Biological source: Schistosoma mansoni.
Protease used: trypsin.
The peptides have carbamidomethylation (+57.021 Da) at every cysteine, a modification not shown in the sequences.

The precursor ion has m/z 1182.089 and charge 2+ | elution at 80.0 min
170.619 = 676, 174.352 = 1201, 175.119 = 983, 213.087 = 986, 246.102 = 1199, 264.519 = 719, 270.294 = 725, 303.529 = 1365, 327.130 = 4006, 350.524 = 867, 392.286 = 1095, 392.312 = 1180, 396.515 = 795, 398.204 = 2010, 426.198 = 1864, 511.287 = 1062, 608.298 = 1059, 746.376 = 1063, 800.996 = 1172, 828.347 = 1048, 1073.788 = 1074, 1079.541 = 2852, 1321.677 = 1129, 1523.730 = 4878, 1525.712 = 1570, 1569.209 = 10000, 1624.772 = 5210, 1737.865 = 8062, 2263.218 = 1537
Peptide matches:
  SLPDNVLTSDLESFVVEQTNR - 90%
Modifications: none | Formula: C101H163N27O38 | Calculated mass: 2362.1652 Da | Explained intensity: 52% | Measured neutral mass: 2362.163 Da | Order not fixed by the main ion series: S1-V6, S9-D10, L11-E12, S13-V15, V16-N20
Assigned peaks: {"175.119": "y1", "213.087": "internal PD", "327.130": "internal PDN", "426.198": "internal PDNV", "608.298": "b6-H2O", "746.376": "y6", "1079.541": "y9", "1321.677": "y11", "1523.730": "y13", "1624.772": "y14", "1737.865": "y15"}